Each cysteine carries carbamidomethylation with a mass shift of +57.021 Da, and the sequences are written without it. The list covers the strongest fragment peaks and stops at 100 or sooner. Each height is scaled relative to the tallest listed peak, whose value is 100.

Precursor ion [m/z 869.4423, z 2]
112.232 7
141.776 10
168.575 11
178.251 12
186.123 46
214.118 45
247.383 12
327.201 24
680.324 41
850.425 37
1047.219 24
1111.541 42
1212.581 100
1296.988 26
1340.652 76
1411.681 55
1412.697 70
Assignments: 186.123 [a2], 214.118 [b2], 327.201 [b3], 680.324 [y6], 850.425 [y8], 1111.541 [y10], 1212.581 [y11], 1340.652 [y12], 1411.681 [y13], 1412.697 [y13 isotope]
Peptide matches:
1) NVIAQTNFAVSTSETR	high, 90%
Theoretical neutral mass: 1736.8693 Da
Explained intensity: 84%
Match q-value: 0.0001
Neutral mass: 1736.870 Da

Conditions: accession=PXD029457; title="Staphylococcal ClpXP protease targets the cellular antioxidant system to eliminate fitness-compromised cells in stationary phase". Source species: Staphylococcus aureus. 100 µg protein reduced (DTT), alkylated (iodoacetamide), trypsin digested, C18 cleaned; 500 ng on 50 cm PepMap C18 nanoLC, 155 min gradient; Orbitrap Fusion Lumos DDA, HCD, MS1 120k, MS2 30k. Peptides were produced with trypsin as the protease. Tandem mass spectra were obtained on Orbitrap Fusion Lumos.